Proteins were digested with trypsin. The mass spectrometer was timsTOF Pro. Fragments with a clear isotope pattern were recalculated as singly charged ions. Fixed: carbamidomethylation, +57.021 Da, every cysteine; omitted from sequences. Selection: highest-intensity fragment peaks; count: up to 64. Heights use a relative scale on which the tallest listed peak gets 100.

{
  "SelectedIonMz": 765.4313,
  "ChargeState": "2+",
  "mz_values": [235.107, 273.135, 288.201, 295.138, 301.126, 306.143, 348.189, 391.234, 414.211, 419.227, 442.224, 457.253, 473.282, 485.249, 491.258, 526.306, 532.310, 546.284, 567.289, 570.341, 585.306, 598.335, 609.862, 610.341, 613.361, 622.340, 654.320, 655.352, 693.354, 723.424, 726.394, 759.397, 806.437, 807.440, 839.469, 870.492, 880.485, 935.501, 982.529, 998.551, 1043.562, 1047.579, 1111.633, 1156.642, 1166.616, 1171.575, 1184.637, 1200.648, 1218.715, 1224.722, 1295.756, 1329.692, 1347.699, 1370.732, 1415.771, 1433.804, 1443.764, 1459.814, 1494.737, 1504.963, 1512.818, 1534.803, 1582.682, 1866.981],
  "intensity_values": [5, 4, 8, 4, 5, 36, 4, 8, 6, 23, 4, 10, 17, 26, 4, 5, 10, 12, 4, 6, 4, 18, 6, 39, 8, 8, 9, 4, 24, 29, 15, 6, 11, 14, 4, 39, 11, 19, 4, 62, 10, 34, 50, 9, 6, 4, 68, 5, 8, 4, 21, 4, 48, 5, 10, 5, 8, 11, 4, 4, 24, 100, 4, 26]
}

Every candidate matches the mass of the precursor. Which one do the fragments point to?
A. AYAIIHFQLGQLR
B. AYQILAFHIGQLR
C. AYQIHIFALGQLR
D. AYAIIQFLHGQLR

Best fit: D

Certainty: 99%
Marked peaks: 235.11 = b2 | 288.20 = y2 | 306.14 = b3 | 348.19 = internal-YAI | 391.23 = a4 | 419.23 = b4 | 473.28 = y4 | 532.31 = b5 | 610.34 = y5 | 723.42 = y6 | 807.44 = b7 | 870.49 = y7 | 998.55 = y8 | 1111.63 = y9 | 1224.72 = y10 | 1295.76 = y11